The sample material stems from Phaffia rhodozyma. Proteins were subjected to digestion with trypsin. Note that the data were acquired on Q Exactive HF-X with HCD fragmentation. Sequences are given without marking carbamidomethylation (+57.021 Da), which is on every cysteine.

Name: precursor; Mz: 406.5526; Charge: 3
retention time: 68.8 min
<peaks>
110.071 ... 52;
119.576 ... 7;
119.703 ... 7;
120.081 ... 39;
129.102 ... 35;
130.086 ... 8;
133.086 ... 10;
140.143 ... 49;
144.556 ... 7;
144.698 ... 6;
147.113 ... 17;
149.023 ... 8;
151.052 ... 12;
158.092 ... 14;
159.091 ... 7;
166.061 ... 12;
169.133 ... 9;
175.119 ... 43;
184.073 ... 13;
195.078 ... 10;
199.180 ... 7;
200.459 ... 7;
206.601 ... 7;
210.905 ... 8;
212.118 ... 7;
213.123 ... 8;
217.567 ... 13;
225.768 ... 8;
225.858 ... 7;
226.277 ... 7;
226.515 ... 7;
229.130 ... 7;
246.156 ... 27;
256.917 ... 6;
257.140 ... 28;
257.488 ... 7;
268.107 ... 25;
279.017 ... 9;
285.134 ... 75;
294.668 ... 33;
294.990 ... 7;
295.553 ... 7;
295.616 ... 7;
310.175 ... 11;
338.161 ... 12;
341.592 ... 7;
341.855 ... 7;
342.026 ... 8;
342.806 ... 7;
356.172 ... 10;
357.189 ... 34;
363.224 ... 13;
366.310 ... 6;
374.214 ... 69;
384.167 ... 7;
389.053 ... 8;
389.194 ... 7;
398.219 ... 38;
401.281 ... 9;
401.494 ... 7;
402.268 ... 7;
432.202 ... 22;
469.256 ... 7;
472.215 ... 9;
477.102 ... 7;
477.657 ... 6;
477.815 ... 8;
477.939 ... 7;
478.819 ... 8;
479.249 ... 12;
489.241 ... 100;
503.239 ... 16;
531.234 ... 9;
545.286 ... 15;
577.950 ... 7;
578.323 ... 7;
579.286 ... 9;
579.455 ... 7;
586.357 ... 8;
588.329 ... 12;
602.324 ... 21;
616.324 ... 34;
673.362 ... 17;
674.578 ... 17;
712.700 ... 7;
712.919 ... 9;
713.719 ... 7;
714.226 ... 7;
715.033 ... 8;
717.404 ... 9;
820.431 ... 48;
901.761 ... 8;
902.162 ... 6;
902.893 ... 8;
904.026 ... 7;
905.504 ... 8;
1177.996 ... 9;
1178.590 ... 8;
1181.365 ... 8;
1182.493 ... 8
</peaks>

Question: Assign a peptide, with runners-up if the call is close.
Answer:
1) IFHFAIDQAR | 0.99

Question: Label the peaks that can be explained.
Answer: {"y4": 489.241, "y3": 374.214, "imm. H": 110.071, "y7": 820.431, "y1": 175.119, "imm. F": 120.081, "b3": 398.219, "y3-NH3": 357.189, "b5": 616.324, "y2": 246.156, "FHF internal": 432.202, "y5": 602.324, "y6": 673.362, "FHFA internal": 503.239, "b4": 545.286, "y1-NH3": 158.092, "y8++": 479.249, "a5": 588.329, "HFA internal": 356.172, "y4-NH3": 472.215, "y2-NH3": 229.130, "HFAI internal": 469.256}

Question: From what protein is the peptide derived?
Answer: Predicted hydrolase (HAD superfamily) (A0A0F7SVT8), residues 178 to 187.

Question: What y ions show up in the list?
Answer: y1, y2, y3, y4, y5, y6, y7 and y8.

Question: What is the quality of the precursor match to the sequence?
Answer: A theoretical m/z of 406.5524 puts the error at +0.6 ppm.

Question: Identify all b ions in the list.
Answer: b3, b4 and b5.